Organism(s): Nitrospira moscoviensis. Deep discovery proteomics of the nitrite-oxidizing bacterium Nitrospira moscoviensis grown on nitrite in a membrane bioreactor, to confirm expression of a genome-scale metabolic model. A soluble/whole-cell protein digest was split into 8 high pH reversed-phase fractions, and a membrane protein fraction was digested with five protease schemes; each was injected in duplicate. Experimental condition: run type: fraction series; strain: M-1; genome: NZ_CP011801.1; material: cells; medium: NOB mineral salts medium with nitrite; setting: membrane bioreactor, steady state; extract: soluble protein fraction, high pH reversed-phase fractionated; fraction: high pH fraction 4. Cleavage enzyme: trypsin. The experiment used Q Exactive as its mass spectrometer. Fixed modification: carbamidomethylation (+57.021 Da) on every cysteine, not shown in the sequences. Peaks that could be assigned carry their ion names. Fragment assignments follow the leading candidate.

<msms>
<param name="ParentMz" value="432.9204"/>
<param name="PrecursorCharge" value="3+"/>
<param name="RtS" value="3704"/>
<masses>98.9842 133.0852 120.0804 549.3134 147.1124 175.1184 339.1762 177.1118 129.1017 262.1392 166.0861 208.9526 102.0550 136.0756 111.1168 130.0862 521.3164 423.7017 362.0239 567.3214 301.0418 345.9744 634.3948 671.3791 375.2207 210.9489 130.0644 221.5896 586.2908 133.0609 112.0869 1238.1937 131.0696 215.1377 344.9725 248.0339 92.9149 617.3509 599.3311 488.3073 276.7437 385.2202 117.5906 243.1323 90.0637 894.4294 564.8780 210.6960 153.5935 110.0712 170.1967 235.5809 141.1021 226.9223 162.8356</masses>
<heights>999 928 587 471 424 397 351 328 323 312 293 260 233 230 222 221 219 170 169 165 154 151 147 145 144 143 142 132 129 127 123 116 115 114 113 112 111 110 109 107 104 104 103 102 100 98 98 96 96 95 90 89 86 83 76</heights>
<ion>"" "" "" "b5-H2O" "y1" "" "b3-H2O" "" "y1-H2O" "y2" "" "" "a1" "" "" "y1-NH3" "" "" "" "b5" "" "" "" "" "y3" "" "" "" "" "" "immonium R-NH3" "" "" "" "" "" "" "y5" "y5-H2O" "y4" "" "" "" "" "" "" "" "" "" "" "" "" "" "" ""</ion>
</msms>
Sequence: EARPLLELLDK
Match probability: 99%
Formula: C58H101N15O18 | Theoretical neutral mass: 1295.7449 Da | Error: -4.3 ppm | Explained intensity: 27% | From protein: HTH cro/C1-type domain-containing protein (NITMOv2_1394, A0A0K2GA19) | Protein's organism: Nitrospira moscoviensis | Neutral mass: 1295.739 Da